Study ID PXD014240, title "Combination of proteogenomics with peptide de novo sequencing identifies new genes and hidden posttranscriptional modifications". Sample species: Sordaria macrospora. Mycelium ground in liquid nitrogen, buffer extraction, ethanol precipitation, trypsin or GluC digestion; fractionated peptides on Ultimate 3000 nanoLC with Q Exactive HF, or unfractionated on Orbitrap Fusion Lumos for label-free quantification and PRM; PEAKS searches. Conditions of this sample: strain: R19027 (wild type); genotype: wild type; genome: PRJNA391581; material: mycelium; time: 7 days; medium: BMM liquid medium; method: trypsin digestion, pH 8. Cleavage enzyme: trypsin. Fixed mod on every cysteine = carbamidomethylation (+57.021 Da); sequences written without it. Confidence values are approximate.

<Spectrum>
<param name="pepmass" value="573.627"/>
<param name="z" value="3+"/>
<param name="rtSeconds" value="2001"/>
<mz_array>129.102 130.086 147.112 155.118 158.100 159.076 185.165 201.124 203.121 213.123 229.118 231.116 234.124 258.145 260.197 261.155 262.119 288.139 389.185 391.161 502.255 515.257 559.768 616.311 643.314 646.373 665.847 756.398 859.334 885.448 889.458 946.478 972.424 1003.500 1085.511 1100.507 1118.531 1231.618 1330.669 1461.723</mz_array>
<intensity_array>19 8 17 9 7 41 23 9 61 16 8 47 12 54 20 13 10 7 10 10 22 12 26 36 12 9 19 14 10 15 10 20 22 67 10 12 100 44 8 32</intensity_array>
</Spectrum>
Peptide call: TGVMVIDGGGGEKEELK 99%
Modified residues: none
Molecular formula: C72H123N19O27S
Intensity explained: 78%
Cleavages seen: 11 of 16
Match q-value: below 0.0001
Source protein: Nudix hydrolase domain-containing protein (SMACR_09214, A0A8S8ZK52)
Residues: 188-204
Organism: Sordaria macrospora
Observed mass: 1717.859 Da
Order not fixed by the main ion series: T1-G2, G10-E12, K13-E15
Peak identities: y(1)-H2O at 129.10, y(1)-NH3 at 130.09, y(1) at 147.11, b(2) at 159.08, internal ID-CO at 201.12, internal VM-CO at 203.12, internal ID at 229.12, internal VM at 231.12, b(3) at 258.15, y(2) at 260.20, internal GVM at 288.14, b(4) at 389.19, y(10)++ at 502.26, y(11)++ at 559.77, y(12)++ at 616.31, y(5) at 646.37, y(13)++ at 665.85, y(8) at 889.46, y(9) at 946.48, y(10) at 1003.50, y(11)-H2O at 1100.51, y(11) at 1118.53, y(12) at 1231.62, y(13) at 1330.67, y(14) at 1461.72